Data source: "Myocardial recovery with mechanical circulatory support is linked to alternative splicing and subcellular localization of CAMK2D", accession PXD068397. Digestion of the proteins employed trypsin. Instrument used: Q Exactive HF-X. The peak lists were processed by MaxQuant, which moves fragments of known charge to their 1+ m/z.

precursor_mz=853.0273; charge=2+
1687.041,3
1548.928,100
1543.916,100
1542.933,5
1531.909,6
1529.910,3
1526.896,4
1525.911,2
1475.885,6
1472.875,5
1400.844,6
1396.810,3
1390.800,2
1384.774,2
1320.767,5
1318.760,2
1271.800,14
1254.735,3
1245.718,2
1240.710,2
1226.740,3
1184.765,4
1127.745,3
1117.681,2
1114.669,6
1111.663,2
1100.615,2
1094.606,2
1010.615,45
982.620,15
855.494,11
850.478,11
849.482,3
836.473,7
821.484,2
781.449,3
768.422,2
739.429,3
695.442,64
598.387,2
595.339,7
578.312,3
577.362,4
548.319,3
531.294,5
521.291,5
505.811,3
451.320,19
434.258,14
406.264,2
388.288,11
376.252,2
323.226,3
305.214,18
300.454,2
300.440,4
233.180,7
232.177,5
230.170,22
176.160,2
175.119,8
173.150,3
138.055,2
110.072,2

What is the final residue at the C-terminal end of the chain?
That is lysine (K).

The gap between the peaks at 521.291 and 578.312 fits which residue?
gap=57.021; residue=glycine (G); residue mass=57.021

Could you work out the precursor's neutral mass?
Take the m/z, subtract 1.00728, multiply what remains by 2, and you get 1704.040 Da.

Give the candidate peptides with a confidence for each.
(+304.21)-ESGK(+304.21)PFK(+304.21)
Match confidence: 99%

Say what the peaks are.
intact tag (305.21), a1 (406.26), b1 (434.26), y1 (451.32), b4++ (505.81), b2 (521.29), internal SGK(+304.21) (577.36), b3 (578.31), y2 (598.39), y3 (695.44), a4 (982.62), b4 (1010.62), y4 (1127.75), y5 (1184.77), a6 (1226.74), b6 (1254.74), y6 (1271.80)